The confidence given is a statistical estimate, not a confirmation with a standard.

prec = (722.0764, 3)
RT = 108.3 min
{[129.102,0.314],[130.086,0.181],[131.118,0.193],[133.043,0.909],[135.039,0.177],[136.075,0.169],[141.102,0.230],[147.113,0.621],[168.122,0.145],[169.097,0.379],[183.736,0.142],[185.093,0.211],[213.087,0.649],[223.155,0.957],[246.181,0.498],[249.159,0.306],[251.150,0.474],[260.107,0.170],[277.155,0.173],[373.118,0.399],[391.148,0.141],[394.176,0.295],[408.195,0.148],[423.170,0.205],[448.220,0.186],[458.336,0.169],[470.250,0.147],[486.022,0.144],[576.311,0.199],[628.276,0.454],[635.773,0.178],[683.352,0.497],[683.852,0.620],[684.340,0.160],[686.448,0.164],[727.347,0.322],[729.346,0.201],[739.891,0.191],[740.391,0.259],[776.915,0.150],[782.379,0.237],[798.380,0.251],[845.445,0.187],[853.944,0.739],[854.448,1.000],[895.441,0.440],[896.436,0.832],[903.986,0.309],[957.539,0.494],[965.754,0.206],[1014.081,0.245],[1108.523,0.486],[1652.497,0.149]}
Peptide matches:
#1 HILLRELC[Carbamidomethyl]DTNILDVLVK | fairly high
Modified residues: carbamidomethylation on C8; Mass error: -0.5 ppm; Bond coverage: 7 of 17; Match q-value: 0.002
Explained peaks: {"129.102": "y1-H2O", "130.086": "y1-NH3", "133.043": "imm(C(cam))", "147.113": "y1", "223.155": "a2", "246.181": "y2", "251.150": "b2", "458.336": "y4", "683.352": "b11^2", "683.852": "b11^2 M+1", "686.448": "y6", "739.891": "b12^2", "740.391": "b12^2 M+1", "853.944": "b14^2", "854.448": "b14^2 M+1", "957.539": "y16^2", "1014.081": "y17^2"}

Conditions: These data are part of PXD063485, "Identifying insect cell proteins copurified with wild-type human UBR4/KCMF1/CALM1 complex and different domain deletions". The origin of the sample is Trichoplusia ni. Sample details: strain: High Five cells; material: purified recombinant human UBR4/KCMF1/CALM1 complex with copurified insect proteins; extract: HisTrap affinity and size-exclusion purification. The proteins had been digested by trypsin. Instrument: Orbitrap Exploris 480, HCD.